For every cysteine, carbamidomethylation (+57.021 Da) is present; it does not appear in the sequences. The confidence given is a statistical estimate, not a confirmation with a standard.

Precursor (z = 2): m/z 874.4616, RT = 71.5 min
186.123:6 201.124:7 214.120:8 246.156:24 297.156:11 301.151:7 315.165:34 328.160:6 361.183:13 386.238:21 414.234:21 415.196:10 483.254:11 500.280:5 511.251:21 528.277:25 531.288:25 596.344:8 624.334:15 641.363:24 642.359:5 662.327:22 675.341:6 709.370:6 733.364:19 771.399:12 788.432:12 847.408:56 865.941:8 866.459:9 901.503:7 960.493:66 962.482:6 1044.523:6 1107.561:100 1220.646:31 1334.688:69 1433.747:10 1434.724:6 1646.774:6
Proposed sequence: ISNVNLFLNAMGLDAR
Reliability: 99%
Also possible: none close
Mods: none; Molecular formula: C76H126N22O23S; Monoisotopic mass: 1746.9087 Da; Error: -0.0 ppm; Explained intensity: 90%; From protein: Deadenylation-dependent mRNA-decapping factor pdc2 (pdc2, O42958); Position in protein: 735-750; Species: Schizosaccharomyces pombe; Precursor neutral mass: 1746.909 Da; Stretches of unproven order: I1-S2, G12-L13, A15-R16
Ion assignments:
- 246.156: y2
- 361.183: y3
- 531.288: y5
- 662.327: y6
- 733.364: y7
- 847.408: y8
- 960.493: y9
- 1107.561: y10
- 1220.646: y11
- 1334.688: y12
- 1433.747: y13
- 201.124: b2
- 315.165: b3
- 414.234: b4
- 528.277: b5
- 641.363: b6
- 788.432: b7
- 297.156: b3-H2O
- 511.251: b5-NH3
- 624.334: b6-NH3
- 771.399: b7-NH3
- 386.238: a4
- 500.280: a5
- 865.941: parent-NH3++
- 186.123: int(NV-CO)
- 214.120: int(NV)
- 301.151: int(SNV)
- 328.160: int(NVN)
- 415.196: int(SNVN)

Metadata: The specimen is from Schizosaccharomyces pombe. The sample: strain: h- cwf28-TAP::KanMX4; genotype: Cwf28 C-terminally TAP-tagged; material: tandem affinity purification eluate from cells; treatment: bait: Cwf28-TAP; medium: YE + 5S, 32 °C; extract: tandem affinity purification, tryptic digest. Cleaved with trypsin. Fragment spectra were generated by HCD and measured on LTQ Orbitrap Elite.